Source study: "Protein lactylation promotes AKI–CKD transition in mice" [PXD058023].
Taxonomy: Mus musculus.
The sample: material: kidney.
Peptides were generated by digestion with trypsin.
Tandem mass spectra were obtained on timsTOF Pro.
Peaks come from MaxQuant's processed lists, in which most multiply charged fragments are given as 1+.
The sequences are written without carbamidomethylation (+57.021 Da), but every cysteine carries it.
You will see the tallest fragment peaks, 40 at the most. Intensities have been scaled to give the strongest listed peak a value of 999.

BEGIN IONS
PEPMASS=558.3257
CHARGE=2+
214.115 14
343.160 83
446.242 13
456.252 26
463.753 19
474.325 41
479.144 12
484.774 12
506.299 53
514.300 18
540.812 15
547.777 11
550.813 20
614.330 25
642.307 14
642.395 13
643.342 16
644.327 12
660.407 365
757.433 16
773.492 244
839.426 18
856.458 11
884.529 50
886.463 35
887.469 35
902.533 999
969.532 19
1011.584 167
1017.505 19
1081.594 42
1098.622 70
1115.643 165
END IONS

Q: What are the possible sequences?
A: NVEIWK(hib)IK
Probability correct: 0.90

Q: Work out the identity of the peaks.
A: [(474.325, "y3"), (660.407, "y4"), (773.492, "y5"), (902.533, "y6"), (214.115, "b2"), (343.160, "b3"), (456.252, "b4"), (856.458, "b6"), (969.532, "b7"), (642.395, "y4-H2O"), (884.529, "y6-H2O"), (839.426, "b6-NH3"), (1115.643, "p"), (514.300, "IWK(hib) internal"), (643.342, "EIWK(hib) internal")]

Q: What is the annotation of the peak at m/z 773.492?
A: m/z 773.492 = y5; the last 5 residues (IWKIK), charge 1+.

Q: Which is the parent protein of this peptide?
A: Eukaryotic peptide chain release factor subunit 1 (Etf1, Q8BWY3), residues 11 to 18.

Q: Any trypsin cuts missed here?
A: No.